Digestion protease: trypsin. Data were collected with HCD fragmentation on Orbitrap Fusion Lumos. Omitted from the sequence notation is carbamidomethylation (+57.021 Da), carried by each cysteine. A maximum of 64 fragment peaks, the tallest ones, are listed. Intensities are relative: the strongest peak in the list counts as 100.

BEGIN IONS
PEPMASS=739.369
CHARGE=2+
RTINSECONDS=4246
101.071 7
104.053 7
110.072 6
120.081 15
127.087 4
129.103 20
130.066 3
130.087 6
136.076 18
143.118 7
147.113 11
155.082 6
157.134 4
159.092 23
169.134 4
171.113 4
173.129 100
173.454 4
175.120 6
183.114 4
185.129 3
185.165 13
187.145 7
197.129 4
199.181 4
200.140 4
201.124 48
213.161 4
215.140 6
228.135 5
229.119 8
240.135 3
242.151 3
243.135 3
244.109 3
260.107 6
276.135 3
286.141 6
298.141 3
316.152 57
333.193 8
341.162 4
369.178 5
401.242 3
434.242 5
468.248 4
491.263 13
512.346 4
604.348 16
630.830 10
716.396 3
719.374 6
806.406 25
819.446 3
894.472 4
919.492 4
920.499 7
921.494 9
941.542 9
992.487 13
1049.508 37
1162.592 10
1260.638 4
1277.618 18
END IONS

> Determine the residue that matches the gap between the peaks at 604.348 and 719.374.
Subtraction gives 115.026, which matches the residue mass of aspartate (D) (115.027).

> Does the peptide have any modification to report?
No, none.

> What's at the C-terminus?
K, lysine.

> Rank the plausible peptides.
TVDLGWSDLGTWK
Confidence: high

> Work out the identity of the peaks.
129.103: y1-H2O; 130.087: y1-NH3; 143.118: internal LG-CO; 147.113: y1; 159.092: imm. W; 171.113: internal LG; 173.129: a2; 183.114: b2-H2O; 201.124: b2; 229.119: internal DL; 244.109: internal GW; 286.141: internal DLG; 298.141: b3-H2O; 316.152: b3; 333.193: y2; 434.242: y3; 468.248: b5-H2O; 491.263: y4; 604.348: y5; 719.374: y6; 806.406: y7; 992.487: y8; 1049.508: y9; 1162.592: y10; 1277.618: y11

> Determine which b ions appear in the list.
b2 and b3.

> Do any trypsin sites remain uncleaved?
The peptide contains none.

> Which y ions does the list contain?
y1, y2, y3, y4, y5, y6, y7, y8, y9, y10 and y11.